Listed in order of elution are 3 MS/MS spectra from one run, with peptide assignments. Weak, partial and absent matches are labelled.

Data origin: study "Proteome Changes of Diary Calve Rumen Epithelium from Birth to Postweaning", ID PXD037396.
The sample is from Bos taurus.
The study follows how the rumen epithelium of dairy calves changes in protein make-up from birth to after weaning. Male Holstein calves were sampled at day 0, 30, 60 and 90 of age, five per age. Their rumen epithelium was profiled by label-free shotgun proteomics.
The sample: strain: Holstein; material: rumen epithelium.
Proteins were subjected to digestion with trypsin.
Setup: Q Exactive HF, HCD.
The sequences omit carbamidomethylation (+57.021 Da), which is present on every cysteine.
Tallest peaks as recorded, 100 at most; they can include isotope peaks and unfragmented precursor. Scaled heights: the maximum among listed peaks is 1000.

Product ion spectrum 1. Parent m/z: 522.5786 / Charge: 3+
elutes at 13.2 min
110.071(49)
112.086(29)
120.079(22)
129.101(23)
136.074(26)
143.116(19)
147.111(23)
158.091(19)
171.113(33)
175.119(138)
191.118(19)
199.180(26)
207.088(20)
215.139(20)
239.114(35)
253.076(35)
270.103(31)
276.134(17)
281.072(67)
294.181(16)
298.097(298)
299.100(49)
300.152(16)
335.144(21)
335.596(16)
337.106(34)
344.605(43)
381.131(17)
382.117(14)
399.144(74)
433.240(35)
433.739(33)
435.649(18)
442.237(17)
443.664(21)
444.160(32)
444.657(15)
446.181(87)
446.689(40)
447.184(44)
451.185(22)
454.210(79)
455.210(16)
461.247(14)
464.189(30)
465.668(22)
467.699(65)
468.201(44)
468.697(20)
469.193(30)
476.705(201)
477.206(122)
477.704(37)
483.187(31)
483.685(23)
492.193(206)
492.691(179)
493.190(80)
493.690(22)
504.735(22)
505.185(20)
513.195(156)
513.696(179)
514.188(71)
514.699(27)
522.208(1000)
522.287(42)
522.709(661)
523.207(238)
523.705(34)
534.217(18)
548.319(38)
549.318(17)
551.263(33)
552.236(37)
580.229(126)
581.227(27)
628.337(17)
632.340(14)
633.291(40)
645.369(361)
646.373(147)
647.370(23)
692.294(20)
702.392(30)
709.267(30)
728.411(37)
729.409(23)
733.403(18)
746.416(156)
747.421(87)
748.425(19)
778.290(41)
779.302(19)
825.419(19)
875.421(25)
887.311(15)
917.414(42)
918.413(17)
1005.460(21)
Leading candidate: none found

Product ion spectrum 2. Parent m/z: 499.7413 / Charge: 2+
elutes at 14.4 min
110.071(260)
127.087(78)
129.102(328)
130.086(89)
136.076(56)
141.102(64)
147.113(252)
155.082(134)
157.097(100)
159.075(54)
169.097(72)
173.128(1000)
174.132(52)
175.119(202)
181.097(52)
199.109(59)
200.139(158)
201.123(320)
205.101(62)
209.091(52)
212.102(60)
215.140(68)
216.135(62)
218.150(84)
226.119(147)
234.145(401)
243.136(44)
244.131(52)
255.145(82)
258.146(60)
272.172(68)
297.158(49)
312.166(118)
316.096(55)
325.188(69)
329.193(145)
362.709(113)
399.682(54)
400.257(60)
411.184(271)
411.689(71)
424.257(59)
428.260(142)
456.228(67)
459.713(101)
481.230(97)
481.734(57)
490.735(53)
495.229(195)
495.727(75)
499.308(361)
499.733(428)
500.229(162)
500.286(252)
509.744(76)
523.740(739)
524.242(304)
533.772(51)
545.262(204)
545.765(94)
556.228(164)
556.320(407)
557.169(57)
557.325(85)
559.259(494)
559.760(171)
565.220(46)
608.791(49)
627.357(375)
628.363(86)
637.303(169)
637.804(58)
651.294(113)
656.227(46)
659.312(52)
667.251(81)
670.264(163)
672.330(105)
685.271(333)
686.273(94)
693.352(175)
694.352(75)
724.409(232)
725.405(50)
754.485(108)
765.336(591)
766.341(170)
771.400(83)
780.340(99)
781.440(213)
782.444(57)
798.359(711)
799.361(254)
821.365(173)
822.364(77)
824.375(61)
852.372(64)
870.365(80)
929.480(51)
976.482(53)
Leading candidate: SLLEGQDSK with a sodium ion in place of a proton (+21.982 Da) (unlocalised)
Certainty: highly likely
Alternatives: -
Fragment ions: y1 = 147.11, y2 = 234.15, y6 = 685.27, y7 = 798.36, y7^2+ = 399.68, y8^2+ = 456.23, b2 = 201.12, b7 = 765.34, b8 = 852.37, y1-H2O = 129.10, y1-NH3 = 130.09, y2-H2O = 216.14, y7-H2O = 780.34, a2 = 173.13, a8 = 824.38, p-H2O^2+ = 490.74, a2 M+1 = 174.13, y6 M+1 = 686.27, b7 M+1 = 766.34, y7 M+1 = 799.36

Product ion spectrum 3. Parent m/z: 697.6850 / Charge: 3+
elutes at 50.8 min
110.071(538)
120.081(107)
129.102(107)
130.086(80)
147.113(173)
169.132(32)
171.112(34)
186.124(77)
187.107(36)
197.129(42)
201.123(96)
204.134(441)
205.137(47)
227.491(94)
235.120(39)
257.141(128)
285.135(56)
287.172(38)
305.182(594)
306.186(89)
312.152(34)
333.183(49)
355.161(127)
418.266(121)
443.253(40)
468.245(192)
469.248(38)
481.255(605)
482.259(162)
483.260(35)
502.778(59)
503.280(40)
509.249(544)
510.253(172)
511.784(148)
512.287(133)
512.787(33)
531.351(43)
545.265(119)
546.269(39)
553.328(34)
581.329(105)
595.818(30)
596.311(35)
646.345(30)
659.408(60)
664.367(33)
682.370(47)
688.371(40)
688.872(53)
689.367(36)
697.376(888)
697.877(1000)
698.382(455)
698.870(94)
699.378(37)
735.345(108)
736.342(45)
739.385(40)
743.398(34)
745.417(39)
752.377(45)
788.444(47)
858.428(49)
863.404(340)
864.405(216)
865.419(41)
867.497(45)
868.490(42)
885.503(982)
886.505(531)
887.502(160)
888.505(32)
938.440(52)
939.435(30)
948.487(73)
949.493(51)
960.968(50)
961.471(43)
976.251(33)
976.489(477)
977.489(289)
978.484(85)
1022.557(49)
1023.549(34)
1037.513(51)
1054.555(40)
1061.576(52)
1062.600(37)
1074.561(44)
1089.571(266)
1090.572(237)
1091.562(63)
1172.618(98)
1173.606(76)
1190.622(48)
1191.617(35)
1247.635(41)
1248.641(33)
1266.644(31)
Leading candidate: VASESISLEVPVDVVPDSAR + a sodium ion in place of a proton (+21.982 Da) (site open)
Certainty: about even
Alternatives: -
Fragment ions: y3 = 333.18, y5 = 545.27, y7 = 743.40, y8 = 858.43, y10 = 1054.56, y18^2+ = 960.97, b2 = 171.11, b9 = 938.44, b10 = 1037.51, y5 M+1 = 546.27, y18^2+ M+1 = 961.47